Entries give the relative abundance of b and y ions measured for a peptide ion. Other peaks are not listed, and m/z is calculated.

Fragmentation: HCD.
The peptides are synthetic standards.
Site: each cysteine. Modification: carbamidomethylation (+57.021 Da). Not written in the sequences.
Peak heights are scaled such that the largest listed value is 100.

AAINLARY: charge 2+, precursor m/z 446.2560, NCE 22
143.081|21 b2, 182.081|7 y1, 256.166|21 b3, 318.677|1 y5²⁺, 338.182|9 y2, 355.719|11 b7²⁺, 370.208|16 b4, 375.219|75 y6²⁺
409.219|53 y3, 410.737|6 y7²⁺, 483.293|11 b5, 522.303|32 y4, 554.330|1 b6, 636.346|100 y5, 710.431|8 b7, 749.430|40 y6
820.468|4 y7

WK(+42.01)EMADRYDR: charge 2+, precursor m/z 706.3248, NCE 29
175.119|100 y1, 357.192|31 b2, 453.209|6 y3, 463.711|26 y7²⁺, 486.235|18 b3, 528.232|5 y8²⁺, 609.310|23 y4, 613.285|14 y9²⁺
617.275|4 b4, 803.339|19 b6, 1055.458|5 y8, 1237.531|96 b9

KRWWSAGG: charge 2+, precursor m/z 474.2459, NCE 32
133.061|100 y2, 204.098|22 y3, 285.203|16 b2, 291.130|9 y4, 329.185|11 b4²⁺, 372.701|10 b5²⁺, 408.219|24 b6²⁺, 436.730|16 b7²⁺
657.362|42 b4, 744.394|39 b5, 815.431|43 b6, 819.390|20 y7

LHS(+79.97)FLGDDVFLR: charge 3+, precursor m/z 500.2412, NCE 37
175.119|41 y1, 251.150|40 b2, 288.203|29 y2, 418.149|8 b3, 435.271|100 y3, 534.340|33 y4, 649.367|21 y5, 678.301|8 b5
764.394|7 y6, 821.415|14 y7, 965.376|6 b8

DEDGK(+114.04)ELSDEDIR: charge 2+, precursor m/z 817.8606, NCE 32
175.119|15 y1, 245.077|13 b2, 288.203|95 y2, 360.104|8 b3, 403.230|9 y3, 417.125|4 b4, 532.273|22 y4, 609.802|6 y9²⁺
638.312|3 y10²⁺, 647.299|17 y5, 659.263|9 b5, 674.263|2 b11²⁺, 695.826|6 y11²⁺, 734.332|79 y6, 788.306|6 b6, 847.416|76 y7
901.390|5 b7, 976.458|100 y8, 988.422|2 b8, 1218.596|9 y9, 1275.618|11 y10, 1347.518|2 b11, 1390.645|7 y11

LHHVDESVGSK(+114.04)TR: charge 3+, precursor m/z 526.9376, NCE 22
251.150|16 b2, 276.167|7 y2, 301.656|3 b5²⁺, 303.172|7 y4²⁺, 331.683|23 y5²⁺, 366.177|6 b6²⁺, 381.217|11 y6²⁺, 388.209|3 b3
409.693|24 b7²⁺, 424.733|5 y7²⁺, 459.227|35 b8²⁺, 487.278|2 b4, 487.738|13 b9²⁺, 489.254|9 y8²⁺, 518.305|17 y3, 531.254|3 b10²⁺
546.768|2 y9²⁺, 596.302|2 y10²⁺, 602.305|2 b5, 605.337|15 y4, 652.323|4 b11²⁺, 662.358|100 y5, 664.831|43 y11²⁺, 731.347|5 b6
733.361|4 y12²⁺, 761.426|8 y6, 818.379|25 b7, 848.458|2 y7, 917.448|6 b8, 974.469|2 b9

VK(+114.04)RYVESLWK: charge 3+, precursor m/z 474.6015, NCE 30
147.113|50 y1, 249.661|4 b3²⁺, 267.158|3 y4²⁺, 331.193|9 b4²⁺, 333.192|49 y2, 380.727|9 b5²⁺, 445.248|5 b6²⁺, 446.276|10 y3
488.764|10 b7²⁺, 498.315|5 b3, 533.308|39 y4, 540.795|50 y8²⁺, 545.306|8 b8²⁺, 638.346|5 b9²⁺, 661.378|11 b4, 661.864|55 y9²⁺
662.351|100 y5, 760.446|5 b5, 761.419|10 y6, 889.489|3 b6, 976.521|9 b7, 1089.605|19 b8

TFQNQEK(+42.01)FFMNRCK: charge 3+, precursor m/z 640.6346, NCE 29
147.113|3 y1, 249.123|21 b2, 307.143|3 y2, 354.668|1 y5²⁺, 377.182|4 b3, 428.202|6 y6²⁺, 501.736|6 y7²⁺, 577.287|9 y4
586.789|14 y8²⁺, 651.310|20 y9²⁺, 708.328|14 y5, 715.339|17 y10²⁺, 772.361|76 y11²⁺, 836.390|100 y12²⁺, 855.396|17 y6, 909.924|11 y13²⁺
1002.465|17 y7, 1172.570|6 y8, 1301.613|5 y9

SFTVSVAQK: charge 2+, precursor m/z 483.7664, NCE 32
147.113|11 y1, 235.108|39 b2, 275.171|17 y2, 336.155|13 b3, 346.208|34 y3, 440.250|7 y8²⁺, 445.277|11 y4, 532.309|79 y5
631.377|42 y6, 732.425|100 y7

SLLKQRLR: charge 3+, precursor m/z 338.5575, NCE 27
175.119|10 y1, 201.123|5 b2, 286.685|3 y4²⁺, 288.203|1 y2, 350.732|20 y5²⁺, 407.275|100 y6²⁺, 463.817|12 y7²⁺, 572.363|1 y4

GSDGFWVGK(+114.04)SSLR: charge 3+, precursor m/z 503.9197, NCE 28
145.061|25 b2, 175.119|9 y1, 260.088|5 b3, 288.203|5 y2, 317.109|3 b4, 352.706|16 y5²⁺, 375.235|13 y3, 381.217|43 y6²⁺
430.751|21 y7²⁺, 462.267|61 y4, 464.178|4 b5, 523.791|40 y8²⁺, 597.325|12 y9²⁺, 625.836|24 y10²⁺, 650.257|5 b6, 683.349|30 y11²⁺
704.405|16 y5, 749.325|3 b7, 761.426|100 y6, 860.495|42 y7, 1046.574|11 y8

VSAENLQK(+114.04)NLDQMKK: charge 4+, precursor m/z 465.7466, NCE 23
147.113|3 y1, 187.108|13 b2, 267.657|2 y4²⁺, 381.713|1 y6²⁺, 406.248|2 y3, 438.734|3 y7²⁺, 453.919|4 y10³⁺, 501.230|4 b5
534.307|4 y4, 534.947|6 y12³⁺, 558.626|53 y13³⁺, 559.803|16 y8²⁺, 587.637|100 y14³⁺, 614.314|2 b6, 623.832|16 y9²⁺, 649.334|6 y5
680.374|10 y10²⁺, 737.396|34 y11²⁺, 762.418|2 y6, 801.917|37 y12²⁺, 837.436|3 y13²⁺

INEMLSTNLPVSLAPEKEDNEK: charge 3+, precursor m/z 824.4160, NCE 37
147.113|10 y1, 228.134|75 b2, 276.155|3 y2, 357.177|68 b3, 390.198|11 y3, 488.217|10 b4, 494.733|7 y8²⁺, 505.225|16 y4
601.301|3 b5, 630.309|6 y11²⁺, 634.268|16 y5, 728.370|17 y13²⁺, 762.363|19 y6, 891.405|6 y7, 903.424|4 b8, 988.458|100 y8
1059.495|32 y9, 1172.579|9 y10, 1259.611|26 y11, 1358.680|9 y12, 1455.733|50 y13, 1568.817|3 y14